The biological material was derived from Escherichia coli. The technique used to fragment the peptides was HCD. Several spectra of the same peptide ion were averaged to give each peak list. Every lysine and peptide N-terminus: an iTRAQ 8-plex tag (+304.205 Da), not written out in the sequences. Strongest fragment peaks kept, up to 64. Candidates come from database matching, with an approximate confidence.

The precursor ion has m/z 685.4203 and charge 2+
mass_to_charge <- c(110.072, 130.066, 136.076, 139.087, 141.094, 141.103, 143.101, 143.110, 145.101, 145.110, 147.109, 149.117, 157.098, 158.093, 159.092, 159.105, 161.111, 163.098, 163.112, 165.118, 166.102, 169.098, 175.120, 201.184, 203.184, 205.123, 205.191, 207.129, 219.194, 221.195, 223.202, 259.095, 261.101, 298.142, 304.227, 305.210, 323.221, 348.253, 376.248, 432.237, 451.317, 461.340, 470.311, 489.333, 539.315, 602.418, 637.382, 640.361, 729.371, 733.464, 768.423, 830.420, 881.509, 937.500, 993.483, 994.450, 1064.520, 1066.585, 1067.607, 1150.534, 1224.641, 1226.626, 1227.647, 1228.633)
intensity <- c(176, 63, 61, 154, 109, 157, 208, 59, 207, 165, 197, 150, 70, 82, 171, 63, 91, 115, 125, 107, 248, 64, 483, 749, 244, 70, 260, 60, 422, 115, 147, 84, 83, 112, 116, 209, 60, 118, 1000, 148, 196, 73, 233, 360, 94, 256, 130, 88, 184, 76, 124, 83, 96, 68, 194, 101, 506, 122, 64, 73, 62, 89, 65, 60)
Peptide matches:
1. ALLMGEK - 0.99
Modified residues: only the fixed ones
Formula: C47[13C]14H108N14[15N]2O16S
Calculated monoisotopic mass: 1368.8260 Da
Explained intensity: 25%
Fragment ions: 305.210 cleaved tag, 348.253 a1, 376.248 b1, 451.317 y1, 461.340 a2, 489.333 b2, 602.418 b3, 637.382 y3, 733.464 b4, 768.423 y4, 881.509 y5